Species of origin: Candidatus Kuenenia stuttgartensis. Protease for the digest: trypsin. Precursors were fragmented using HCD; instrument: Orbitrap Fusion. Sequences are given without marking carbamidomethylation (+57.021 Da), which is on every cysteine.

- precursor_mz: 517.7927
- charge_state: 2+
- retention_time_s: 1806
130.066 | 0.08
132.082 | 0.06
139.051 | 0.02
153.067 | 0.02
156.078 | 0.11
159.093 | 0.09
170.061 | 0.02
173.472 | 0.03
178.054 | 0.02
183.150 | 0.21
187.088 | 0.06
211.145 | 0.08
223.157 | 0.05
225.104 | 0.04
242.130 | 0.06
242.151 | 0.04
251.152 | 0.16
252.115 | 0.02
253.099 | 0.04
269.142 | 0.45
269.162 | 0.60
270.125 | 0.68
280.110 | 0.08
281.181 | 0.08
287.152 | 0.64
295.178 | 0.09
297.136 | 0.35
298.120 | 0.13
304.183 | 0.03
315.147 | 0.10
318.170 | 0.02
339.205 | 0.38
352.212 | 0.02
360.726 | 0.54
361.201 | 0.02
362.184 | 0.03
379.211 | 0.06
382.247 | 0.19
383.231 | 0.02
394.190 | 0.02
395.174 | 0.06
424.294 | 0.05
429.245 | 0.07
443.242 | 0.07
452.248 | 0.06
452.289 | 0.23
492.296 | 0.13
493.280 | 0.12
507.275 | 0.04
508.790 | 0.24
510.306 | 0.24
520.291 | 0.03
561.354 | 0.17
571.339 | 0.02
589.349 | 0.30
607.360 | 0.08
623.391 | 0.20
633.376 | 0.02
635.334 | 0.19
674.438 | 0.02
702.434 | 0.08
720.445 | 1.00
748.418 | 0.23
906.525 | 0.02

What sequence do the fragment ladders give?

Neutral mass 1033.571 Da (precursor m/z 517.7927, 2+).

y series (read from the C-terminus; start 19.018, water plus a proton):
y2 269.162: +250.144 = a gap, perhaps H + L/I
y3 382.247: +113.085 = L/I
y4 510.306: +128.059 = Q
y5 623.391: +113.085 = L/I
y6 720.445: +97.054 = P
y7 906.525: +186.080 = W
Gap between the last y ion and the whole peptide (MH+): 128.05 = Q

From these steps alone: QWPLQL[250.144]. Each L may be isoleucine.

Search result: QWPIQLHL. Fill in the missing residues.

The gap of 250.144 is HL, calculated 250.143.
Whole peptide: calculated 1033.571 Da, measured 1033.571.

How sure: near certain, 99%
Annotated peaks:
159.093	W immonium
183.150	int(PI-CO)
211.145	int(PI)
242.151	int(IQ)
251.152	y2-H2O
269.162	y2
287.152	a2
297.136	b2-H2O
298.120	b2-NH3
315.147	b2
339.205	int(PIQ)
352.212	y6-NH3++
360.726	y6++
379.211	int(QLH)
382.247	y3
394.190	b3-H2O
395.174	b3-NH3
443.242	b7-H2O++
452.248	b7++
452.289	int(PIQL)
492.296	y4-H2O
493.280	y4-NH3
507.275	b4-H2O
508.790	precursor-H2O++
510.306	y4
589.349	int(PIQLH)
623.391	y5
635.334	b5-H2O
720.445	y6
748.418	b6-H2O
906.525	y7